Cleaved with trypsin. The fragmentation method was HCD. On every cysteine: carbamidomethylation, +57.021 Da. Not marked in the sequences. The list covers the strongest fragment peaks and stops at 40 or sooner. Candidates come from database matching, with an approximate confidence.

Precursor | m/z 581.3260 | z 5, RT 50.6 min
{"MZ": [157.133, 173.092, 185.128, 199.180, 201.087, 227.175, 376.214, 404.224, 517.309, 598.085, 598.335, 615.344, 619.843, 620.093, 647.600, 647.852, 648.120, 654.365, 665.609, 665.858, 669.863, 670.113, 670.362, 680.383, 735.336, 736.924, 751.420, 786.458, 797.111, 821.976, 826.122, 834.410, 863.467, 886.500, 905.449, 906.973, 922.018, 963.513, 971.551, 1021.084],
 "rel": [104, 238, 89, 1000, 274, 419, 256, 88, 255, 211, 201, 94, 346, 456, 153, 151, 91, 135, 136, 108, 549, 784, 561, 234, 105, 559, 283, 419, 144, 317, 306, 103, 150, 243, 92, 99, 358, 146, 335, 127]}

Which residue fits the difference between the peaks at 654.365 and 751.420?
For a gap of 97.055, the match is proline (P), with residue mass 97.053.

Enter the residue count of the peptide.
The peptide has 26 residues.

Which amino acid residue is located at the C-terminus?
Arginine, symbol R.

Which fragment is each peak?
157.133 [internal LA-CO], 173.092 [internal AE-CO], 185.128 [internal LA], 199.180 [a2], 201.087 [internal AE], 227.175 [b2], 376.214 [y6++], 404.224 [y3], 517.309 [y4], 654.365 [y5], 680.383 [y11++], 736.924 [y12++], 751.420 [y6], 786.458 [y13++], 797.111 [y21+++], 821.976 [y14++], 826.122 [y22+++], 886.500 [y15++], 922.018 [y16++], 971.551 [y17++], 1021.084 [y18++]

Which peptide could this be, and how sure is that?
1. LLAESPNHVVAEAVIQRPNIPHLQTR (prob. 0.99)

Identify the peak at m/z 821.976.
m/z 821.976 is assigned as y14++, that is, the last 14 residues (AVIQRPNIPHLQTR), charge 2+.

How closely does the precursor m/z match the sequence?
Theoretical m/z = 581.3260, thus error = 0.0 ppm.